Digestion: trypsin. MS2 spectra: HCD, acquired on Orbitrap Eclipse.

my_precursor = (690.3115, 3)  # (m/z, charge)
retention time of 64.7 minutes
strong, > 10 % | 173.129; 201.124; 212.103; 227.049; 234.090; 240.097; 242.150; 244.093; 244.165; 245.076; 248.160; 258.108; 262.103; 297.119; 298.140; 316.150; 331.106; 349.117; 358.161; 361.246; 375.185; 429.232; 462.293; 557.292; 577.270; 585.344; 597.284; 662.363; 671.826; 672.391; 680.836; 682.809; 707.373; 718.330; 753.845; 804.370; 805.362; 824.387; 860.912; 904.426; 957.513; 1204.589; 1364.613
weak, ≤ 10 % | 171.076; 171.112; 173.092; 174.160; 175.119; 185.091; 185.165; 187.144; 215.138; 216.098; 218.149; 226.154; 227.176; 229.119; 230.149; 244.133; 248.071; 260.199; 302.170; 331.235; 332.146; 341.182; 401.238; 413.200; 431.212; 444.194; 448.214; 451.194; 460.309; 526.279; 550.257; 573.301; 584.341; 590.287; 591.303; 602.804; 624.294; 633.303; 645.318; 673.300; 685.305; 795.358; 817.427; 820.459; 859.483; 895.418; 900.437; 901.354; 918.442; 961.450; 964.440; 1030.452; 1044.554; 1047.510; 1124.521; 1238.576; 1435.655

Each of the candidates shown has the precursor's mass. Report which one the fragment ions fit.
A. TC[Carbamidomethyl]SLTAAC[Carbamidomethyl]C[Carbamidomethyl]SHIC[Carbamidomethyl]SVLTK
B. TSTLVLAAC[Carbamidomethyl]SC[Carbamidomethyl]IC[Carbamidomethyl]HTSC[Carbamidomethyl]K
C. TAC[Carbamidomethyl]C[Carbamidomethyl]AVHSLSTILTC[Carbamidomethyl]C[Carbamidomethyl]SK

A, namely TC[Carbamidomethyl]SLTAAC[Carbamidomethyl]C[Carbamidomethyl]SHIC[Carbamidomethyl]SVLTK.

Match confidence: very high
Peaks accounted for: 230.15 (y2-H2O+), 234.09 (a2+), 248.16 (y2+), 302.17 (int(SLT)), 331.11 (b3-H2O+), 349.12 (b3+), 361.25 (y3+), 401.24 (int(SVLT)), 444.19 (b4-H2O+), 460.31 (y4+), 602.80 (y10++), 682.81 (y11++), 707.37 (y6+), 718.33 (y12++), 753.85 (y13++), 795.36 (y14-H2O++), 804.37 (y14++), 820.46 (y7+), 860.91 (y15++), 895.42 (y16-H2O++), 904.43 (y16++), 957.51 (y8+), 1044.55 (y9+), 1204.59 (y10+), 1364.61 (y11+), 1435.66 (y12+)